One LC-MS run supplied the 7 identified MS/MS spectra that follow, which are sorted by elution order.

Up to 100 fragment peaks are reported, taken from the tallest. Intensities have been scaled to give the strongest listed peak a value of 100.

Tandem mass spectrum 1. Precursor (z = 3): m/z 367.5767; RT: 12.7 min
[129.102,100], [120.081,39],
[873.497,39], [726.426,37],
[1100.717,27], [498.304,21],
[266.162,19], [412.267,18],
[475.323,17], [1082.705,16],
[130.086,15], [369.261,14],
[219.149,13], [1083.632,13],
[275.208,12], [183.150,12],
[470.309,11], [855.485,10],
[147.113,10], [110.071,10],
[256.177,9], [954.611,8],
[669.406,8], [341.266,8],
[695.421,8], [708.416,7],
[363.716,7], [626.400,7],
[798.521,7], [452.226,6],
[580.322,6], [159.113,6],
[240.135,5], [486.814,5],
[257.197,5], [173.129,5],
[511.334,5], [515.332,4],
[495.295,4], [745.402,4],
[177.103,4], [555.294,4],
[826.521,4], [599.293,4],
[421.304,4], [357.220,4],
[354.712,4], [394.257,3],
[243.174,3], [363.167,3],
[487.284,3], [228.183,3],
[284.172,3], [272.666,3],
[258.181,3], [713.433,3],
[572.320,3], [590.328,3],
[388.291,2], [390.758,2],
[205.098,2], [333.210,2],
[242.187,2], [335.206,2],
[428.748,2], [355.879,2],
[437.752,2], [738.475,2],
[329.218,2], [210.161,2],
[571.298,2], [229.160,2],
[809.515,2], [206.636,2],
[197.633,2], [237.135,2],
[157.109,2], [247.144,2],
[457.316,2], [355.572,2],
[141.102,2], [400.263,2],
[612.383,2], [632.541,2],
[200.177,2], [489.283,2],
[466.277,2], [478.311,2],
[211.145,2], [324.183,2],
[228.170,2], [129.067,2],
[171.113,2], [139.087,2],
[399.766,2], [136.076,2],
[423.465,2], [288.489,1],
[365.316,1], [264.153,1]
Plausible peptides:
1. RVLEKSLKK 99%
PTMs: none
Observed mass: 1099.708 Da
Fragment annotation: 147.113 y(1), 275.208 y(2), 388.291 y(3), 475.323 y(4), 256.177 b(2), 369.261 b(3), 498.304 b(4), 626.400 b(5), 713.433 b(6), 357.220 b(6)++, 826.521 b(7), 954.611 b(8), 129.102 y(1)-H2O, 130.086 y(1)-NH3, 257.197 y(2)-H2O, 258.181 y(2)-NH3, 457.316 y(4)-H2O, 229.160 y(4)-H2O++, 120.081 b(2)-NH3++, 695.421 b(6)-H2O, 228.183 a(2), 341.266 a(3), 470.309 a(4), 798.521 a(7), 1100.717 prec, 329.218 internal KSL
Likely co-fragmented peptide: KVFGGTVHKK, charge 3, m/z 367.56; its peaks: 228.170 b(2), 412.267 y(3), 489.283 b(5), 511.334 y(4), 590.328 b(6), 612.383 y(5), 669.406 y(6), 726.426 y(7), 873.497 y(8)

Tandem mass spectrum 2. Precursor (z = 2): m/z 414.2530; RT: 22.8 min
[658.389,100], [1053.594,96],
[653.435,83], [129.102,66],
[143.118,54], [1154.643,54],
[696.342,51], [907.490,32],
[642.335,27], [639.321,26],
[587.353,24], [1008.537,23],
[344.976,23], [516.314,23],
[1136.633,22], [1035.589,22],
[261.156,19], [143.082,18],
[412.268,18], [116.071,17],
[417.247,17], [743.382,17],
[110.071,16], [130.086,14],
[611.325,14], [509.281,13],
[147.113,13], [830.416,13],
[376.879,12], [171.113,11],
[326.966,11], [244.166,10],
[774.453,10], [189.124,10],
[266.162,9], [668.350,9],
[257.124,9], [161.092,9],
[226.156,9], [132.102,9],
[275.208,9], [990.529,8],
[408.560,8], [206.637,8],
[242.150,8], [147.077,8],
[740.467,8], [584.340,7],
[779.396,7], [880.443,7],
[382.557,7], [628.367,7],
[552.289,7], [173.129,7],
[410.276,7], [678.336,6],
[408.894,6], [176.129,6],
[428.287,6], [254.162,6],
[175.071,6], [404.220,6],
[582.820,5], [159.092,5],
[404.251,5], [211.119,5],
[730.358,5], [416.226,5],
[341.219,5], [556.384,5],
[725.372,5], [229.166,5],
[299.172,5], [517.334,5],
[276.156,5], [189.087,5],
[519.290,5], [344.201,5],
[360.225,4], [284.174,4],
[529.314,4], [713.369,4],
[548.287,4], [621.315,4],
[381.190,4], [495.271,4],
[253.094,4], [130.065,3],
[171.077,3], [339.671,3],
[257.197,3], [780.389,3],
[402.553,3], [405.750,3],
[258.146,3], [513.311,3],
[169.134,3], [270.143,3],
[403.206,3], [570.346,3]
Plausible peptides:
1. SSPKLAPK 90%
PTMs: none
Observed mass: 826.491 Da
Fragment annotation: 147.113 y(1), 244.166 y(2), 428.287 y(4), 556.384 y(5), 653.435 y(6), 740.467 y(7), 175.071 b(2), 584.340 b(6), 129.102 y(1)-H2O, 130.086 y(1)-NH3, 226.156 y(2)-H2O, 410.276 y(4)-H2O, 147.077 a(2)

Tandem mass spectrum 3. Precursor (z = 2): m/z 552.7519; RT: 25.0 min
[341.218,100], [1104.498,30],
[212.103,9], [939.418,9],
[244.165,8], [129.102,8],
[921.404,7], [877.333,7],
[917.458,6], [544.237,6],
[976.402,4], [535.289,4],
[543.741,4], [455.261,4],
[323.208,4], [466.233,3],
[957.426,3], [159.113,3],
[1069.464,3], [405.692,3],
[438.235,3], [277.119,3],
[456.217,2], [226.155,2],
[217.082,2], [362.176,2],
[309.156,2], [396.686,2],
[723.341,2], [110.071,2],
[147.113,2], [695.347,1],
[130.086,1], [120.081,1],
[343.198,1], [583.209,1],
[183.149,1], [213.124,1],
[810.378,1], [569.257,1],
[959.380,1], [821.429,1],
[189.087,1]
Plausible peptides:
1. KVDENHSEF 99%
PTMs: none
Observed mass: 1103.489 Da
Fragment annotation: 877.333 y(7), 976.402 y(8), 343.198 b(3), 723.341 b(6), 362.176 b(6)++, 810.378 b(7), 405.692 b(7)++, 939.418 b(8), 277.119 y(2)-H2O, 959.380 y(8)-NH3, 569.257 b(5)-NH3, 396.686 b(7)-H2O++, 921.404 b(8)-H2O, 695.347 a(6), 543.741 prec-H2O++, 544.237 prec-NH3++, 1104.498 prec, 110.071 imm. H, 120.081 imm. F

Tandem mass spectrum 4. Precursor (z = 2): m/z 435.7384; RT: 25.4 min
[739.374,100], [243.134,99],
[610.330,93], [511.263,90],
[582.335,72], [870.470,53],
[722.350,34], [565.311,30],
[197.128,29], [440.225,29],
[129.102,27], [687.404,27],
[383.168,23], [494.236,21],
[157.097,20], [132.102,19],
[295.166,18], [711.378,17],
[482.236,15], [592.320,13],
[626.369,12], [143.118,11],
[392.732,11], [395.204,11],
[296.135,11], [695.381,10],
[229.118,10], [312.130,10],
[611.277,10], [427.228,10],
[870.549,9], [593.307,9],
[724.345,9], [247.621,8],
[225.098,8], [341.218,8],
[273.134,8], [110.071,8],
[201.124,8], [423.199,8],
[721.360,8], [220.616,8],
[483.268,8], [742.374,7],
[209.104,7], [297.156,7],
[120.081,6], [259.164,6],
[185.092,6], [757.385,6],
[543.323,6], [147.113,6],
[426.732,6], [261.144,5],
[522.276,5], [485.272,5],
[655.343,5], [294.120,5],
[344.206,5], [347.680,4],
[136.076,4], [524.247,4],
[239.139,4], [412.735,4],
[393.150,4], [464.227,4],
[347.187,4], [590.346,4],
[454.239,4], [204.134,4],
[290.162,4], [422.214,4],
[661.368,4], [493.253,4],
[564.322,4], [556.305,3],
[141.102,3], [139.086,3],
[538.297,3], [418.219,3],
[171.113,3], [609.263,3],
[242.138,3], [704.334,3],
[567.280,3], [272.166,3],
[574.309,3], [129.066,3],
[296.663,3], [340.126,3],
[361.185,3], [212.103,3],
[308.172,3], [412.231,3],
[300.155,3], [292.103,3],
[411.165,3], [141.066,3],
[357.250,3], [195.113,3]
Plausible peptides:
1. KSSHAVEL 99%
PTMs: none
Observed mass: 869.462 Da
Fragment annotation: 132.102 y(1), 261.144 y(2), 655.343 y(6), 742.374 y(7), 440.225 b(4), 220.616 b(4)++, 511.263 b(5), 610.330 b(6), 739.374 b(7), 243.134 y(2)-H2O, 422.214 b(4)-H2O, 423.199 b(4)-NH3, 212.103 b(4)-NH3++, 493.253 b(5)-H2O, 494.236 b(5)-NH3, 247.621 b(5)-NH3++, 592.320 b(6)-H2O, 593.307 b(6)-NH3, 296.663 b(6)-H2O++, 297.156 b(6)-NH3++, 721.360 b(7)-H2O, 722.350 b(7)-NH3, 361.185 b(7)-H2O++, 412.231 a(4), 483.268 a(5), 582.335 a(6), 711.378 a(7), 426.732 prec-H2O++, 427.228 prec-NH3++, 870.470 prec, 143.118 internal AV-CO, 171.113 internal AV, 201.124 internal VE-CO, 209.104 internal HA, 225.098 internal SH, 229.118 internal VE, 294.120 internal SSH-H2O, 296.135 internal SHA, 300.155 internal AVE, 308.172 internal HAV, 312.130 internal SSH, 383.168 internal SSHA, 395.204 internal SHAV, 110.071 imm. H

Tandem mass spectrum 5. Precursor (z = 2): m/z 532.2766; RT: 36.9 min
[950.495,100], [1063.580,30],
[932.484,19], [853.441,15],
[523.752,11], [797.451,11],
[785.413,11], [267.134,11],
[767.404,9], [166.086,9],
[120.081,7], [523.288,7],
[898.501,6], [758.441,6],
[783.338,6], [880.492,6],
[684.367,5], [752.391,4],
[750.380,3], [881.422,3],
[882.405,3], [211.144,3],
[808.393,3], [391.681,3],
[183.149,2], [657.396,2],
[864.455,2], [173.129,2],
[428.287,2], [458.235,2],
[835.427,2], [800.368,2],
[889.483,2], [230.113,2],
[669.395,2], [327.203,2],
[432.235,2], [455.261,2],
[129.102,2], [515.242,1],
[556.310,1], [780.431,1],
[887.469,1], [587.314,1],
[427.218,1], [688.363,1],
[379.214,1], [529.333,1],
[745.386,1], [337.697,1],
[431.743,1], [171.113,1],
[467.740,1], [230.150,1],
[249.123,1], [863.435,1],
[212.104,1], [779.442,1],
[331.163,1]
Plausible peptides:
1. SSMTQTPALK 90%
PTMs: none
Observed mass: 1062.539 Da
Fragment annotation: 428.287 y(4), 529.333 y(5), 657.396 y(6), 758.441 y(7), 889.483 y(8), 129.102 y(1)-H2O

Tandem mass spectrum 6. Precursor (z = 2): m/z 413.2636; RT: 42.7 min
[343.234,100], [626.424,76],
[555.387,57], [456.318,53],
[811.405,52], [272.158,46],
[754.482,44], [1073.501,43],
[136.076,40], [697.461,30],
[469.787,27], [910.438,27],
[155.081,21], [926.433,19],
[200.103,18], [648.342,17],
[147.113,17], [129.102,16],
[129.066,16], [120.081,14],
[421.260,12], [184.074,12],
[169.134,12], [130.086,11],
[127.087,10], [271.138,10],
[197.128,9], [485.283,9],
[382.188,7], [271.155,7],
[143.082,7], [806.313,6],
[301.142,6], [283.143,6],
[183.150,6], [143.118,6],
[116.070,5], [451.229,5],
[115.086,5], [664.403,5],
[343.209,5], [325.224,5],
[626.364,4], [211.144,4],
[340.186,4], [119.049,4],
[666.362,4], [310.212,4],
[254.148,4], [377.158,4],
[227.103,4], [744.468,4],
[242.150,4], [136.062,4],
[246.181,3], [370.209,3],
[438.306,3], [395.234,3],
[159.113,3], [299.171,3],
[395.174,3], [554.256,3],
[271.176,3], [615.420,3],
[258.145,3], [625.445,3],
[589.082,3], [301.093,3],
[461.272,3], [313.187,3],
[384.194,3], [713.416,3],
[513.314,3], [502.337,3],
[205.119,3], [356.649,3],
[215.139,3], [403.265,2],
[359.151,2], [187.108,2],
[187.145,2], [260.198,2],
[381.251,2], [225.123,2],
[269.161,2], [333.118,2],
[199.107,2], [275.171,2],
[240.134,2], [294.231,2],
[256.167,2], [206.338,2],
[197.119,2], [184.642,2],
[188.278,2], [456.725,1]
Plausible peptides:
1. AGAAVLPVK 99%
PTMs: none
Observed mass: 824.513 Da
Fragment annotation: 147.113 y(1), 246.181 y(2), 343.234 y(3), 456.318 y(4), 555.387 y(5), 626.424 y(6), 697.461 y(7), 754.482 y(8), 129.066 b(2), 200.103 b(3), 271.138 b(4), 370.209 b(5), 129.102 y(1)-H2O, 130.086 y(1)-NH3, 325.224 y(3)-H2O, 438.306 y(4)-H2O, 115.086 internal AA-CO, 143.082 internal AA, 169.134 internal PV-CO, 183.150 internal LP-CO, 197.128 internal PV, 211.144 internal LP, 242.150 internal AAV, 299.171 internal GAAV, 310.212 internal VLP, 381.251 internal AVLP

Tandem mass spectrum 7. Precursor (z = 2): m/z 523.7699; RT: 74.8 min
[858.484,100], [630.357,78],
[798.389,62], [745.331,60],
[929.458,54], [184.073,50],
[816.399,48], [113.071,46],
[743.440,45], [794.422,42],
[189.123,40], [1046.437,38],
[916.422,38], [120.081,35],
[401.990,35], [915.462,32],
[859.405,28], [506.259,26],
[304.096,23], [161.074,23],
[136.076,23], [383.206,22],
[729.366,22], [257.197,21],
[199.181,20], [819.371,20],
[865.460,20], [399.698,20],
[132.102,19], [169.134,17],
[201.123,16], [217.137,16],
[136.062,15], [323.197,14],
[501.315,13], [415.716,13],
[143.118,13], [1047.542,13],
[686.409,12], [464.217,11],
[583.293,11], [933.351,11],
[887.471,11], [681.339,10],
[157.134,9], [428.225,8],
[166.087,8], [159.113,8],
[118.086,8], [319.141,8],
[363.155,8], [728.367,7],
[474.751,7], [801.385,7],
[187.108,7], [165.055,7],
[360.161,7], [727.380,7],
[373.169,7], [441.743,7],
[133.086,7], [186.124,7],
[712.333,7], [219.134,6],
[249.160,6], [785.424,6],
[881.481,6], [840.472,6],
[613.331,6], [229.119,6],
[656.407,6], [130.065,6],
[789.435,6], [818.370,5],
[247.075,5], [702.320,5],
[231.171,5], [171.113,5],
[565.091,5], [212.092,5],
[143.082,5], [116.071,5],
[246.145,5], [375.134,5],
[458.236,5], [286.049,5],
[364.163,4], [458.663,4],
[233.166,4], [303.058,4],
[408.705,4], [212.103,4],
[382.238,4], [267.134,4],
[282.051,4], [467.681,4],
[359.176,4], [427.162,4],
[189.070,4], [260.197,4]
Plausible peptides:
1. GMDIERVNI 99%
PTMs: none
Observed mass: 1045.525 Da
Fragment annotation: 132.102 y(1), 246.145 y(2), 501.315 y(4), 630.357 y(5), 743.440 y(6), 189.070 b(2), 304.096 b(3), 702.320 b(6), 801.385 b(7), 229.119 y(2)-NH3, 613.331 y(5)-NH3, 161.074 a(2), 360.161 internal MDI

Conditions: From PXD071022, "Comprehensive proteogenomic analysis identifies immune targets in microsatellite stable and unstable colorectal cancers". Species of origin: Homo sapiens. Experimental condition: material: primary tumor tissue (colon); clinical group: gastrointestinal stromal tumor; extract: HLA class I peptides (W6/32 immunoprecipitation). No protease was used to prepare these peptides. The instrument was Orbitrap Ascend.